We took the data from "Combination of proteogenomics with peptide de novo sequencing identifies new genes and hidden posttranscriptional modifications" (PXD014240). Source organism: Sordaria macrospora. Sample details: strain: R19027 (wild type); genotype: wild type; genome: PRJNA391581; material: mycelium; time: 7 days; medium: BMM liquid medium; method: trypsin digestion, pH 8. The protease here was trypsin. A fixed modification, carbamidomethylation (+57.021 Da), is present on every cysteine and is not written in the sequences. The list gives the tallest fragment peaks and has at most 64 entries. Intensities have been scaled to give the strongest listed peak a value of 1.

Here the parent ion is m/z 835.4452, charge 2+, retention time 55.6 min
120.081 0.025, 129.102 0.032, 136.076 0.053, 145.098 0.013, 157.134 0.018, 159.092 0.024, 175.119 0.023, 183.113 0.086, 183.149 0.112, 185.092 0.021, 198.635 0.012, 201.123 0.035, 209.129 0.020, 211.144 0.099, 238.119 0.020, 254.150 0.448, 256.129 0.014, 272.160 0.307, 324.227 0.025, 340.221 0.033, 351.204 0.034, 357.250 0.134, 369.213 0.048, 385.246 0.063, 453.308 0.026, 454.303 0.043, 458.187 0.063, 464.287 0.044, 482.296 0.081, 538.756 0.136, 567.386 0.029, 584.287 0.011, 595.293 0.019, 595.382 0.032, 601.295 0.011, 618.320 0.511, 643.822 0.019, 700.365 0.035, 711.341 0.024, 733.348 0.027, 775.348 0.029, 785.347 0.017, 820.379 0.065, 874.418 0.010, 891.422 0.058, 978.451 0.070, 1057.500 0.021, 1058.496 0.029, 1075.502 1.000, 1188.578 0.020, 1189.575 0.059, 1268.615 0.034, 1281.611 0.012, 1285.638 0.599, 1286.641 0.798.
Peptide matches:
1. LSALPLPSASDPASTSR - firm, 99%
Modified residues: none; Elemental formula: C71H120N20O26; Calculated mass: 1668.8683 Da; Precursor error: +4.5 ppm; Matched intensity: 88%; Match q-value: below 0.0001; Stretches of unproven order: L1-S2, P12-S16
Annotation: 175.119 y1; 618.320 y6; 733.348 y7; 820.379 y8; 891.422 y9; 978.451 y10; 1075.502 y11; 1188.578 y12; 1285.638 y13; 201.123 b2; 272.160 b3; 385.246 b4; 482.296 b5; 595.382 b6; 601.295 y6-NH3; 1057.500 y11-H2O; 1268.615 y13-NH3; 183.113 b2-H2O; 254.150 b3-H2O; 464.287 b5-H2O; 357.250 a4; 454.303 a5; 567.386 a6; 183.149 internal LP-CO; 185.092 internal PS; 211.144 internal LP; 238.119 internal PSA-H2O; 256.129 internal PSA; 324.227 internal LPL; 369.213 internal SALP; 458.187 internal PSASD; 1286.641 y13 isotope